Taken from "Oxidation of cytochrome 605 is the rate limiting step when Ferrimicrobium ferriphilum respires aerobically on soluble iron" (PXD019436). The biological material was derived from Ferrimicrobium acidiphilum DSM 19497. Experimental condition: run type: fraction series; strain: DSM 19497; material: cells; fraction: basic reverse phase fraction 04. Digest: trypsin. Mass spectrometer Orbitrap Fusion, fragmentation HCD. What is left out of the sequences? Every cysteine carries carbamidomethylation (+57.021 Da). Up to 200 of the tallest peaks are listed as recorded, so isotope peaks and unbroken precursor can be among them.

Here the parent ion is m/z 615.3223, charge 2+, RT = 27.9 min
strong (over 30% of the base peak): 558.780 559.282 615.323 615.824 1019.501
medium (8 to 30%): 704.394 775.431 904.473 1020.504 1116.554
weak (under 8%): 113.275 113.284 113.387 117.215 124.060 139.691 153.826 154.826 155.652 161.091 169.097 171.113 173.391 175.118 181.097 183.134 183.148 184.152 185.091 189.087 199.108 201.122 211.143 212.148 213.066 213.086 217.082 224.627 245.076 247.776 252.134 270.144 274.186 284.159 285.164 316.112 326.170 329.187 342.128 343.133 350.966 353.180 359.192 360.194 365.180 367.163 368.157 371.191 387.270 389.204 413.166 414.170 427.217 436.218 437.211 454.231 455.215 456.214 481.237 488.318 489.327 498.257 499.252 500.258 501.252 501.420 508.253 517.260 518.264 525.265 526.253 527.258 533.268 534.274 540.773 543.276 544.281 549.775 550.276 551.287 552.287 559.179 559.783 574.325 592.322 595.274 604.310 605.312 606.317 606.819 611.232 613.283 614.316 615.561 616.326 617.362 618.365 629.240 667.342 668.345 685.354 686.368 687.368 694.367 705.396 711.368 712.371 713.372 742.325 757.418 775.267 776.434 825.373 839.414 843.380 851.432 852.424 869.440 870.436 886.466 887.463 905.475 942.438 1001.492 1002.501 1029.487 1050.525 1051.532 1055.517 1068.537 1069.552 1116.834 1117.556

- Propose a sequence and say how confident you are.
  - LPDEASETLVR: firm

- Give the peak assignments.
  175.118	y1
183.148	a2
184.152	a2 iso1
185.091	int PD-CO
189.087	int SE-CO
211.143	b2
212.148	b2 iso1
213.086	int PD
217.082	int SE
245.076	int DE
274.186	y2
316.112	int DEA
326.170	b3
342.128	int PDE
343.133	int PDE iso1
387.270	y3
413.166	int PDEA
414.170	int PDEA iso1
427.217	a4
455.215	b4
456.214	b4 iso1
488.318	y4
498.257	a5
501.252	y9-H2O^2
526.253	b5
527.258	b5 iso1
549.775	y10-H2O^2
550.276	y10-H2O^2 iso1
558.780	y10^2
559.282	y10^2 iso1
559.783	y10^2 iso2
595.274	b6-H2O
606.317	p-H2O^2
606.819	p-H2O^2 iso1
613.283	b6
615.323	p^2
615.824	p^2 iso1
616.326	p^2 iso2
617.362	y5
618.365	y5 iso1
629.240	int PDEASE
704.394	y6
705.396	y6 iso1
742.325	b7
757.418	y7-H2O
775.431	y7
776.434	y7 iso1
843.380	b8
886.466	y8-H2O
887.463	y8-H2O iso1
904.473	y8
905.475	y8 iso1
1001.492	y9-H2O
1002.501	y9-H2O iso1
1019.501	y9
1020.504	y9 iso1
1055.517	b10
1116.554	y10
1117.556	y10 iso1

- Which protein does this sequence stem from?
  Serine/threonine phosphatase stp (stp2, A0A0D8FTE3), residues 202 to 212.

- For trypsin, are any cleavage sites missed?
  Missed sites: 0.